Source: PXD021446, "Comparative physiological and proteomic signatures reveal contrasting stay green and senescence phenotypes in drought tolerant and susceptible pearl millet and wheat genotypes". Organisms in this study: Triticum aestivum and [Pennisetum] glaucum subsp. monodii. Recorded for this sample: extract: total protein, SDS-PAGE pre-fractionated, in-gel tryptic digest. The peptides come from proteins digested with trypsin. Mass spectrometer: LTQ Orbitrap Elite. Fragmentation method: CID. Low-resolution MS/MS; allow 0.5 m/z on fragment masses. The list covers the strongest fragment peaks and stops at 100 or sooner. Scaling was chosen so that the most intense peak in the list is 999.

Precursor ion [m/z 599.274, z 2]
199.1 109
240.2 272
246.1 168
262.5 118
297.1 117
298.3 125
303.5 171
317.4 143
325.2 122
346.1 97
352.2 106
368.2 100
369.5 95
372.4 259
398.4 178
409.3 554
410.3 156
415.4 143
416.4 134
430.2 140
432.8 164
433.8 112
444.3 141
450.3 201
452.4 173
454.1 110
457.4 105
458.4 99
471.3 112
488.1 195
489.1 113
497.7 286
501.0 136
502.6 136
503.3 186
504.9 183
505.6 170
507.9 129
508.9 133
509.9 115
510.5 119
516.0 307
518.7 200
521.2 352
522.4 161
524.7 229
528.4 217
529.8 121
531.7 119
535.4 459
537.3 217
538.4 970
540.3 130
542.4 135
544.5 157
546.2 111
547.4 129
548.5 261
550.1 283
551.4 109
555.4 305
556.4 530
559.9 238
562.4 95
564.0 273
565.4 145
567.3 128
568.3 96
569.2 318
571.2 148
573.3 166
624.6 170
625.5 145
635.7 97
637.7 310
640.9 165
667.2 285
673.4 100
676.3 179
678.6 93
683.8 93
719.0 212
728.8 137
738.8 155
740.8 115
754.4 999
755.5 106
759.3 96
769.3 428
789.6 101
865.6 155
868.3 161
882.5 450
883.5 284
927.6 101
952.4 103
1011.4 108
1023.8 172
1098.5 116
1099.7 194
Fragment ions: 754.4 (y(6)) | 538.4 (y(4)) | 409.3 (y(3)) | 882.5 (y(7)) | 883.5 (y(7) 13C) | 410.3 (y(3) 13C) | 444.3 (b(4)) | 298.3 (b(3)-H2O) | 1098.5 (y(9)) | 1011.4 (y(8)) | 755.5 (y(6) 13C) | 952.4 (b(8))
Possible identities:
1) VSEQSEEYAR [confident, 99%]
PTMs: none
Formula: C49H76N14O21
Explained intensity: 21%
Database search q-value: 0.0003